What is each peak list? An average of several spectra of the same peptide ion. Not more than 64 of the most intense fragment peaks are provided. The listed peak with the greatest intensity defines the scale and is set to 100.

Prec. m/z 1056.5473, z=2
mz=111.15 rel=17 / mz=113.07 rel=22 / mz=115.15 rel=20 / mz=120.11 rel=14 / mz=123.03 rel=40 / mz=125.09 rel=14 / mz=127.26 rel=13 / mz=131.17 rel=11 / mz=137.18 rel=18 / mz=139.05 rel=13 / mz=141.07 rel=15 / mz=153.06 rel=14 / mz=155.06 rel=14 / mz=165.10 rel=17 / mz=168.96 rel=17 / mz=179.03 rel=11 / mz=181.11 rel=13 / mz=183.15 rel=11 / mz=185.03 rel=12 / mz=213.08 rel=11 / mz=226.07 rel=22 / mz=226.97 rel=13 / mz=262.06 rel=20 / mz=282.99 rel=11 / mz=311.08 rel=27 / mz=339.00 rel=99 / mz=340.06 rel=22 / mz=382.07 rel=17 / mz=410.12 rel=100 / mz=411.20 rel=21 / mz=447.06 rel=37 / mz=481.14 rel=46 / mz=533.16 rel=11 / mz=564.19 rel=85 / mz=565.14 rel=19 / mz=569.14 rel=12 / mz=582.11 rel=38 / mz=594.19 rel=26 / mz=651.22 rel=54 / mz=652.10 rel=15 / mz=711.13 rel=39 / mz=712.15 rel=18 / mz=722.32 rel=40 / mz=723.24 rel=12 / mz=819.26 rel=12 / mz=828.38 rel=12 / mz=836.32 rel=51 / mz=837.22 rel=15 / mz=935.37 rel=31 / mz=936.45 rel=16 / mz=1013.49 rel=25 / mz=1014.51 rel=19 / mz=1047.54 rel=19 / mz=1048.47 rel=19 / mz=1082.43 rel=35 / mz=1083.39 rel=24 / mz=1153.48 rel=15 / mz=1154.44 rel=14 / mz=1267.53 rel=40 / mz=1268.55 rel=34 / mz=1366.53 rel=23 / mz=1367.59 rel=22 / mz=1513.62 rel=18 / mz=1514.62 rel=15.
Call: QNLAATFVNAFVNAGFGKDK - secure, 99%
PTMs: none
Calculated monoisotopic mass: 2111.0800 Da
Explained intensity: 62%
Bond coverage: 12 of 19
Annotated peaks: imm(F) = 120.11, b2-NH3 = 226.07, y2 = 262.06, b3-NH3 = 339.00, b4-NH3 = 410.12, b4-NH3 isotope = 411.20, y4 = 447.06, b5-NH3 = 481.14, b6-NH3 = 582.11, y5 = 594.19, y6 = 651.22, y6 isotope = 652.10, y7 = 722.32, y7 isotope = 723.24, y8-NH3 = 819.26, b8-NH3 = 828.38, y8 = 836.32, y8 isotope = 837.22, y9 = 935.37, y9 isotope = 936.45, b10-NH3 = 1013.49, b10-NH3 isotope = 1014.51, parent-H2O++ = 1047.54, y10 = 1082.43, y10 isotope = 1083.39, y11 = 1153.48, y11 isotope = 1154.44, y12 = 1267.53, y12 isotope = 1268.55, y13 = 1366.53, y13 isotope = 1367.59, y14 = 1513.62, y14 isotope = 1514.62

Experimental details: Species sampled: Zea mays. MS2 fragmentation method: HCD. Fragment tolerance: 0.5 m/z.